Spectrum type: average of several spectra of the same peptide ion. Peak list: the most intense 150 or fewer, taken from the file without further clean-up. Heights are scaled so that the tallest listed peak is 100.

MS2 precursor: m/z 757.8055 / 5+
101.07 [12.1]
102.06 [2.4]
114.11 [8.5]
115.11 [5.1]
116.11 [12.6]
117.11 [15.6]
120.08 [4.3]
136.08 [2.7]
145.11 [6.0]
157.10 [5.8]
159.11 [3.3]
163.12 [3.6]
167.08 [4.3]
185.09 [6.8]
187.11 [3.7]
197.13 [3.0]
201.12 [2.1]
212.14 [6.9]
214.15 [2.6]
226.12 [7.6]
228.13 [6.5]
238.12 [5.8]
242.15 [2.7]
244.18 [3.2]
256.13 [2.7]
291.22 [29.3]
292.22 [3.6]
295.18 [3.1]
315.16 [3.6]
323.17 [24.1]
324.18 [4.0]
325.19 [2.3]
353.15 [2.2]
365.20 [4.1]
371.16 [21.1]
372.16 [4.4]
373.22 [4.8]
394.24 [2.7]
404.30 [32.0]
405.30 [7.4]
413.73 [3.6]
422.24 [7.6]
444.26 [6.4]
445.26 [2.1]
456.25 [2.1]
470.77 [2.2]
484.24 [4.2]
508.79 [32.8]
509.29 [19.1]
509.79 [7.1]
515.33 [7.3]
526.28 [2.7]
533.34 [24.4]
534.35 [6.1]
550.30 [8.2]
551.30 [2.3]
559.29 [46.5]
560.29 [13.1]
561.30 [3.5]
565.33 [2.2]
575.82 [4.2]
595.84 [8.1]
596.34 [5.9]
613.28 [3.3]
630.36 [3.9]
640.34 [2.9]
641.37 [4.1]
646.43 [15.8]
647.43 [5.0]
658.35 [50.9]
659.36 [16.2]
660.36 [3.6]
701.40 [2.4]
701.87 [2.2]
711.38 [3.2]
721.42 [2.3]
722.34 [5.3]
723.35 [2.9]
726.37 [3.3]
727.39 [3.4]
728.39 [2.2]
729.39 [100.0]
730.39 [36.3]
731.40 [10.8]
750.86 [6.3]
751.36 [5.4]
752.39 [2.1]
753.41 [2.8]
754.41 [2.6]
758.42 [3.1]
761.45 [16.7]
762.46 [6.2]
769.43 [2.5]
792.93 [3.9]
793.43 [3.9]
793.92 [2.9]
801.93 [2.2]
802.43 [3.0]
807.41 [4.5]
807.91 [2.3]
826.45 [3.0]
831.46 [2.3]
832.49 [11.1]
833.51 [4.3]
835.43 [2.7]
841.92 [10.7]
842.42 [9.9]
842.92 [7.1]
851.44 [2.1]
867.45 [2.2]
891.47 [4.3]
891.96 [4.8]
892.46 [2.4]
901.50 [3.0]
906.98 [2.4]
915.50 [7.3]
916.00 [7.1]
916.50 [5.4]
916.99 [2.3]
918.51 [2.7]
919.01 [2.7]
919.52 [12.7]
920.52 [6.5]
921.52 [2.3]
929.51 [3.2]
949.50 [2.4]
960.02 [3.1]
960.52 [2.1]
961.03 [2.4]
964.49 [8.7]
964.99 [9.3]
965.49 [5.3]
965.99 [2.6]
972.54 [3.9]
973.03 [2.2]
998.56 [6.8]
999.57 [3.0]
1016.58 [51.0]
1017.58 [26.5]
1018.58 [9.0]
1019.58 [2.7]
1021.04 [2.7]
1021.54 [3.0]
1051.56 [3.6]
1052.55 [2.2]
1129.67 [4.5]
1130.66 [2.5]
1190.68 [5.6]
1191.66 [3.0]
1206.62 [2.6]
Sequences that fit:
1) [iTRAQ4plex]-VEADVAPPQVQGDLK[iTRAQ4plex]T[Phospho]PDLSVQLPSADLELK[iTRAQ4plex] (medium, 65%)
2) [iTRAQ4plex]-VEADVAPPQVQGDLK[iTRAQ4plex]TPDLS[Phospho]VQLPSADLELK[iTRAQ4plex] (very low, 30%)
The site of the modification is ambiguous.
Marked peaks (top candidate): y1 (291.22), y2 (404.30), y3 (533.34), y4 (646.43), y5 (761.45), y6 (832.49), y7 (919.52), y8 (1016.58), y8^2 (508.79), y9 (1129.67), y9^2 (565.33), b1 (244.18), b2 (373.22), b3 (444.26), b4 (559.29), b5 (658.35), b6 (729.39), b7 (826.45), b9 (1051.56), b15^2 (918.51), y3-H2O (515.33), y8-H2O (998.56), b6-H2O (711.38), b16-H3PO4^2 (960.02), a5 (630.36), a6 (701.40), int(PS-CO) (157.10), int(SV-CO) (159.11), int(PS-H2O) (167.08), int(PS) (185.09), int(SV) (187.11), int(LS) (201.12), int(QL-CO) (214.15), int(PQ) (226.12), int(QV) (228.13), int(PSA-H2O) (238.12), int(QL) (242.15), int(PSA) (256.13), int(SVQ) (315.16), int(PPQ) (323.17), int(PQV) (325.19), int(PSAD) (371.16), int(PPQV) (422.24), int(PSADL) (484.24), int(PPQVQ) (550.30), int(PSADLE) (613.28), int(PDLSVQ) (640.34), imm(Q) (101.07), imm(E) (102.06), whole tag (145.11), reporter (114.11), reporter (115.11), reporter (116.11), reporter (117.11), y1 iso1 (292.22), int(PPQ) iso1 (324.18), int(PSAD) iso1 (372.16), y2 iso1 (405.30), b3 iso1 (445.26), y8^2 iso1 (509.29), y8^2 iso2 (509.79), y3 iso1 (534.35), int(PPQVQ) iso1 (551.30), b4 iso1 (560.29), b4 iso2 (561.30), y4 iso1 (647.43), b5 iso1 (659.36), b5 iso2 (660.36), b6 iso1 (730.39), b6 iso2 (731.40), y5 iso1 (762.46), y6 iso1 (833.51), b15^2 iso1 (919.01), y7 iso1 (920.52), y7 iso2 (921.52), b16-H3PO4^2 iso1 (960.52), b16-H3PO4^2 iso2 (961.03), y8-H2O iso1 (999.57), y8 iso1 (1017.58), y8 iso2 (1018.58), y8 iso3 (1019.58), b9 iso1 (1052.55), y9 iso1 (1130.66)

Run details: This one is from Mus musculus. Precursors were fragmented using HCD.